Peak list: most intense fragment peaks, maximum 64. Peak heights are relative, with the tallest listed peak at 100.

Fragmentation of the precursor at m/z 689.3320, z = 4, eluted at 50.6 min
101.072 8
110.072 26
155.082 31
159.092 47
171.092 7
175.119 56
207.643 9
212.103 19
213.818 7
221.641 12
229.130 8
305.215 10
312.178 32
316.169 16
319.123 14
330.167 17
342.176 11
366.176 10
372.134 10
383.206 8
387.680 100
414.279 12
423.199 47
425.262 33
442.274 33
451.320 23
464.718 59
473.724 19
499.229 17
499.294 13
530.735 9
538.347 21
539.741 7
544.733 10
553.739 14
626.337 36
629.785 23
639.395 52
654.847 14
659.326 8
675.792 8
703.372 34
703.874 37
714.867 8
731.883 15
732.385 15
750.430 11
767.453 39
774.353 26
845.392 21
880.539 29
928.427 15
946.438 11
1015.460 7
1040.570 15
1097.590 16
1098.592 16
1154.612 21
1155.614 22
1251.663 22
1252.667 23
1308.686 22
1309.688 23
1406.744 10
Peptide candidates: {"[TMTpro]-HGC[Carbamidomethyl]DATC[Carbamidomethyl]WGPGPGGC[Carbamidomethyl]LQTLLHR": "99%"}
Precursor mass error: +2.9 ppm; Explained intensity: 86%; Bond coverage: 21 of 21; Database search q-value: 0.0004; Protein match: Rabankyrin-5 (ANKFY1, Q9P2R3); Residues: 710-731; Measured neutral mass: 2753.299 Da
Peak assignments: Imm-Q at 101.072; Imm-H at 110.072; internal GP at 155.082; Imm-W at 159.092; y1 at 175.119; internal GPG at 212.103; b1++ at 221.641; whole tag at 305.215; y2 at 312.178; b3++ at 330.167; internal PGPGG at 366.176; internal PGGC[Carbamidomethyl] at 372.134; b4++ at 387.680; a1 at 414.279; b5++ at 423.199; y3 at 425.262; b1 at 442.274; b6-H2O++ at 464.718; b6++ at 473.724; b2 at 499.294; y4 at 538.347; b7-H2O++ at 544.733; b7++ at 553.739; y11++ at 626.337; y5 at 639.395; y12++ at 654.847; b3 at 659.326; y13++ at 703.372; y13++ iso1 at 703.874; y14++ at 731.883; y14++ iso1 at 732.385; y6-NH3 at 750.430; y6 at 767.453; b4 at 774.353; b5 at 845.392; y7 at 880.539; b6-H2O at 928.427; b6 at 946.438; y8 at 1040.570; y9 at 1097.590; y9 iso1 at 1098.592; y10 at 1154.612; y10 iso1 at 1155.614; y11 at 1251.663; y11 iso1 at 1252.667; y12 at 1308.686; y12 iso1 at 1309.688

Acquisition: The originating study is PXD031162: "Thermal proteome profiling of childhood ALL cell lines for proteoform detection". This sample is of Homo sapiens origin. Cleavage enzyme: trypsin. Peptides were fragmented with HCD and the spectra were recorded on Q Exactive HF.